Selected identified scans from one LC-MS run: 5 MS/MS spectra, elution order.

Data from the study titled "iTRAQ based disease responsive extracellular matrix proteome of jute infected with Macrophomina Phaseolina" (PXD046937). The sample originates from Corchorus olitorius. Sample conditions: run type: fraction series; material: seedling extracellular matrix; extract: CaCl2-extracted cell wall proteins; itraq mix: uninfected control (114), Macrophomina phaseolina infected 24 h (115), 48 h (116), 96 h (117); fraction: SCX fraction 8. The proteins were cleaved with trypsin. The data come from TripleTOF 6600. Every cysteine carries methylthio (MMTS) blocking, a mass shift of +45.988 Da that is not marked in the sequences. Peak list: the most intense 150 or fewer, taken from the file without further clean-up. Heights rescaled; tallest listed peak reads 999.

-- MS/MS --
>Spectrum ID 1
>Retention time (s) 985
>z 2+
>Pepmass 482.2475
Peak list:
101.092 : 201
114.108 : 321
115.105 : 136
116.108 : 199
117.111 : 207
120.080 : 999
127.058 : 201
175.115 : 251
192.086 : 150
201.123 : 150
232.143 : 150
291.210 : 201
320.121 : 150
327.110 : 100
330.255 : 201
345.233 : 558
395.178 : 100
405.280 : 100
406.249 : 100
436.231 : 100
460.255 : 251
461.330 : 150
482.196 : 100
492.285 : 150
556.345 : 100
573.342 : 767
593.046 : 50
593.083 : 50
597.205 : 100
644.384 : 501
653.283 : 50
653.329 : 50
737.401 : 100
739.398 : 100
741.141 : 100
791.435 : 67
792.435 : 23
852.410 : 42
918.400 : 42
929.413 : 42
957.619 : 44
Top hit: GDFAIDIGR 0.99
Cleavages seen: 7 of 8
Fragment annotation:
mz,ion
175.115,y1
232.143,y2
345.233,y3
460.255,y4
573.342,y5
644.384,y6
791.435,y7
320.121,b3
120.080,imm F
792.435,y7 iso1

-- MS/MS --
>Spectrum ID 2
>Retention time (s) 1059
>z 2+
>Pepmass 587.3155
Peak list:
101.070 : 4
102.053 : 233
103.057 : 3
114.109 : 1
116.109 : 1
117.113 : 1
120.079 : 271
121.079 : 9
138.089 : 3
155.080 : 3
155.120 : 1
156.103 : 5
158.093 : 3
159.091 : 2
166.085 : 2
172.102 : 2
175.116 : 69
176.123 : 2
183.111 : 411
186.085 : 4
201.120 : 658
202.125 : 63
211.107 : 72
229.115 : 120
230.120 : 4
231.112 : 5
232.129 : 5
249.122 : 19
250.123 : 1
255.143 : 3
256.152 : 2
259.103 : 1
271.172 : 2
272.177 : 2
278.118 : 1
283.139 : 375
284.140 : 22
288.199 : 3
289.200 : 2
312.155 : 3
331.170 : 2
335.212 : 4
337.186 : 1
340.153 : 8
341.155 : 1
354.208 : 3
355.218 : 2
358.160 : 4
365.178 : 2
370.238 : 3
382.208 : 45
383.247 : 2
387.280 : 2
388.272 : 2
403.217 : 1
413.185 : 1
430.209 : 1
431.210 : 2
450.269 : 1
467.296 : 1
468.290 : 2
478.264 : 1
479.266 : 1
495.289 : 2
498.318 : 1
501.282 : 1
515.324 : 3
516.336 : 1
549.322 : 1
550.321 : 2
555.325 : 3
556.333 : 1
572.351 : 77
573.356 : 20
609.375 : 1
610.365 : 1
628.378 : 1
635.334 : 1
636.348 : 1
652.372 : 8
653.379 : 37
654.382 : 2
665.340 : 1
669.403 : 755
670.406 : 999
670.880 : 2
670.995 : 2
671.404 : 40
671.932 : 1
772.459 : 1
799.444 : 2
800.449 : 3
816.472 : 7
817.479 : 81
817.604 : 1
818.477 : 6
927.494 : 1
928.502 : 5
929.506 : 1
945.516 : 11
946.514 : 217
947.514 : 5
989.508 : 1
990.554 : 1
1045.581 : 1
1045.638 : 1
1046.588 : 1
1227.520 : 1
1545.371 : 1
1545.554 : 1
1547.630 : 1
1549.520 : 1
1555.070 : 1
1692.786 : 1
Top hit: EVEFPGQVLR 0.90
Cleavages seen: 7 of 9
Fragment annotation:
mz,ion
175.116,y1
288.199,y2
515.324,y4
572.351,y5
669.403,y6
335.212,y6^2+
816.472,y7
945.516,y8
229.115,b2
358.160,b3
158.093,y1-NH3
271.172,y2-NH3
370.238,y3-NH3
555.325,y5-NH3
652.372,y6-NH3
799.444,y7-NH3
927.494,y8-H2O
928.502,y8-NH3
211.107,b2-H2O
340.153,b3-H2O
102.053,a1
201.120,a2
155.080,int(PG)
186.085,int(GQ)
283.139,int(PGQ)
382.208,int(PGQV)
430.209,int(FPGQ)
495.289,int(PGQVL)
101.070,imm Q
120.079,imm F
103.057,a1 iso1
202.125,a2 iso1
230.120,b2 iso1
284.140,int(PGQ) iso1
341.155,b3-H2O iso1
516.336,y4 iso1
556.333,y5-NH3 iso1
573.356,y5 iso1
929.506,y8-NH3 iso1

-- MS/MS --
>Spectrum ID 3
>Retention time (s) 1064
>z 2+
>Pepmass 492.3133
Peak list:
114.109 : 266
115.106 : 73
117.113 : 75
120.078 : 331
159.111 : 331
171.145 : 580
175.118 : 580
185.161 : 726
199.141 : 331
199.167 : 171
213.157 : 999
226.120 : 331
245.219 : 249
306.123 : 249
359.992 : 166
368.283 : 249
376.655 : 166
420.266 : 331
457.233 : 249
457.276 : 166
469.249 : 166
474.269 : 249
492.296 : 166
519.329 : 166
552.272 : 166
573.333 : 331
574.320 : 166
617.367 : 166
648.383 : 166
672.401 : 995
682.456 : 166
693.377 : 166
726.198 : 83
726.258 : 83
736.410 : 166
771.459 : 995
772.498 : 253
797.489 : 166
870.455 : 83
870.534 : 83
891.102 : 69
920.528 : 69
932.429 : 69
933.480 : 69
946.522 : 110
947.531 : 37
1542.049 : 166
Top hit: LVVVVLADR 0.99
Cleavages seen: 6 of 8
Fragment annotation:
mz,ion
175.118,y1
474.269,y4
573.333,y5
672.401,y6
771.459,y7
870.534,y8
213.157,b2
457.233,y4-NH3
185.161,a2
171.145,int(VV-CO)
199.141,int(VV)

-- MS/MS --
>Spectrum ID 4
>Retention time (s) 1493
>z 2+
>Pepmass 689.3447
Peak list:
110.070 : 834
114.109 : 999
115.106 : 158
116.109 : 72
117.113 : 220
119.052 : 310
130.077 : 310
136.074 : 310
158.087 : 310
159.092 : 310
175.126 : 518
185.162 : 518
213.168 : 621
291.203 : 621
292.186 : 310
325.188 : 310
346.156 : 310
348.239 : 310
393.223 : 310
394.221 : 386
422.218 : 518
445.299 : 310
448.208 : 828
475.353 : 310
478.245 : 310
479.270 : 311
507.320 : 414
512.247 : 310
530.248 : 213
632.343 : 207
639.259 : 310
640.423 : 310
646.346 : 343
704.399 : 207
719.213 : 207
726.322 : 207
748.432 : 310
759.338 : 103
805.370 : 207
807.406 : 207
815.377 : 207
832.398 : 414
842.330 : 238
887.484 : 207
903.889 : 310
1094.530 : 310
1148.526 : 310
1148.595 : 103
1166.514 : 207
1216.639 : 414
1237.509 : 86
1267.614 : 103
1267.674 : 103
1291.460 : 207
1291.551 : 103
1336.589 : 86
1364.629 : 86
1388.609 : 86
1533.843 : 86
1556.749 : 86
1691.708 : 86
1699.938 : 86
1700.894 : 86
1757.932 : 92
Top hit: VIACIGETLEQR 0.90
Cleavages seen: 5 of 11
Fragment annotation:
mz,ion
175.126,y1
646.346,y5
832.398,y7
1094.530,y9
213.168,b2
1148.526,y10-NH3
815.377,b8-H2O
185.162,a2

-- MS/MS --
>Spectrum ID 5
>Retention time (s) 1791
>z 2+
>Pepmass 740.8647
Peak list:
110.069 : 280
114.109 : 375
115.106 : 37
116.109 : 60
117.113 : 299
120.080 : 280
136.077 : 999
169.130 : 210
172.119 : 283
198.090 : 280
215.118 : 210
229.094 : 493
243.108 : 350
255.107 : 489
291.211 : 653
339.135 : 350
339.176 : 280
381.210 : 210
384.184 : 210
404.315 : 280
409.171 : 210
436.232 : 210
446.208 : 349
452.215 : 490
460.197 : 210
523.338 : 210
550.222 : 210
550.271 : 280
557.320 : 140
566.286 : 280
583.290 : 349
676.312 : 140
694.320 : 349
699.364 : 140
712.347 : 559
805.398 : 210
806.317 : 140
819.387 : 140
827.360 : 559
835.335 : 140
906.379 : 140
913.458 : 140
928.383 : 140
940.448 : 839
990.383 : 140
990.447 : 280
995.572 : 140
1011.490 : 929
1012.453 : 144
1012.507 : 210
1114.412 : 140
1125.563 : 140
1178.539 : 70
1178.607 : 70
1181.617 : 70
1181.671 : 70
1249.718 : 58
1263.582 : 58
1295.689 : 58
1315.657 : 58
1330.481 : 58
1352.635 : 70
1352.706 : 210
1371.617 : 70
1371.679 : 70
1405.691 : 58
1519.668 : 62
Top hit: GAGGGGLALDEFGFGR 0.99
Cleavages seen: 10 of 15
Fragment annotation:
mz,ion
436.232,y4
583.290,y5
712.347,y6
827.360,y7
940.448,y8
1011.490,y9
1181.617,y11
1295.689,y13
1352.635,y14
243.108,b4
215.118,y2-NH3
566.286,y5-NH3
694.320,y6-H2O
1405.691,y15-H2O
339.135,b6-H2O
452.215,b7-H2O
229.094,int(GGGG)
120.080,imm F
1012.507,y9 iso1